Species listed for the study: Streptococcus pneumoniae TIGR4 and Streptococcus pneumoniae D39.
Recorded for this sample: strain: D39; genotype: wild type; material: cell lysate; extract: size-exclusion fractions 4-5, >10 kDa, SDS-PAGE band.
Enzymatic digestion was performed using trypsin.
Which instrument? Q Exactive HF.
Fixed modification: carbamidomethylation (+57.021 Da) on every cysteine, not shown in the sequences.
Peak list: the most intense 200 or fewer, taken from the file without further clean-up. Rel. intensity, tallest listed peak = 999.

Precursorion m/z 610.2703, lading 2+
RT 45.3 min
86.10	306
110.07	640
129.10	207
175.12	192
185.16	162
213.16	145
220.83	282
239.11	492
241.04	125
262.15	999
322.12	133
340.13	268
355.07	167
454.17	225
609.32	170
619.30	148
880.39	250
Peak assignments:
y1 +R 175.12
y2 +S 262.15
y5 +ELD 619.30
b3 +SDH 340.13
b4 +N 454.17
b3-H2O 322.12
immonium L/I 86.10
immonium H 110.07
Hits:
#1 SDHNFELDSR - 99%
Formula: C50H74N16O20
Theoretical neutral mass: 1218.5265 Da
Precursor mass error: -0.4 ppm
Matched intensity: 59%
Cleavages seen: 5 of 9
Source protein: Probable tRNA sulfurtransferase (thiI, Q04L36)
Location: 113-122
Neutral mass: 1218.526 Da